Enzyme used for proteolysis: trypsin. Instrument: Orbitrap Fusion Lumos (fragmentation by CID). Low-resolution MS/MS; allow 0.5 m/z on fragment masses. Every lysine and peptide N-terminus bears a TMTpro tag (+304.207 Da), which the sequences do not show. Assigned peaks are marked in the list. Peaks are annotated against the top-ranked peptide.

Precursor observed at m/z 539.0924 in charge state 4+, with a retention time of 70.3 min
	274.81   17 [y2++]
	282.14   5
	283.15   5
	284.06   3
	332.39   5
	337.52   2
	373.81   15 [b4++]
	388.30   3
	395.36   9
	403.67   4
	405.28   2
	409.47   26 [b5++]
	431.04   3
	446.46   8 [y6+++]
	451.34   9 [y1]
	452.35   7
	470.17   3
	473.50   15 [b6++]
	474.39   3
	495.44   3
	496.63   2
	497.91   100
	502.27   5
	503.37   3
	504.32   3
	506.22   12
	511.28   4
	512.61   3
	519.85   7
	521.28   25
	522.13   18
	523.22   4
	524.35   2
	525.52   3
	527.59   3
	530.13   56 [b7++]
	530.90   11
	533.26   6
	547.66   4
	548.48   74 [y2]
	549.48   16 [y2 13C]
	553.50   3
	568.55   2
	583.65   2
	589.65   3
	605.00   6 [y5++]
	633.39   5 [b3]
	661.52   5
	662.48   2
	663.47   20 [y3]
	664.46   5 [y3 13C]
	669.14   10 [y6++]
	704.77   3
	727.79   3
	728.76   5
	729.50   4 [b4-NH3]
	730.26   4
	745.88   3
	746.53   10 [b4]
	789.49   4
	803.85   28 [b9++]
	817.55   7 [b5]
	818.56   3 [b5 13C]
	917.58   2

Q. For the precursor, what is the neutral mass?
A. By the relation M = (m/z − 1.00728) × 4, M is 2152.340 Da.

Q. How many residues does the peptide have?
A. 11 residues in total.

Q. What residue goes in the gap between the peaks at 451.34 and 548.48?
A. Taking the difference yields 97.14, in agreement with proline (P), residue mass 97.05.

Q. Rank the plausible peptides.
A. ITNIAQLKDPK
Chance of being right: 99%
Alternative assignments: -

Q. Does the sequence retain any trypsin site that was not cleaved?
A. Number missed: 1, directly after K8.

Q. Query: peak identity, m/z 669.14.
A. Peak at m/z 669.14, assigned y6++: the last 6 residues (QLKDPK), charge 2+.

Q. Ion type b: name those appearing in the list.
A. b3, b4, b5, b6, b7 and b9.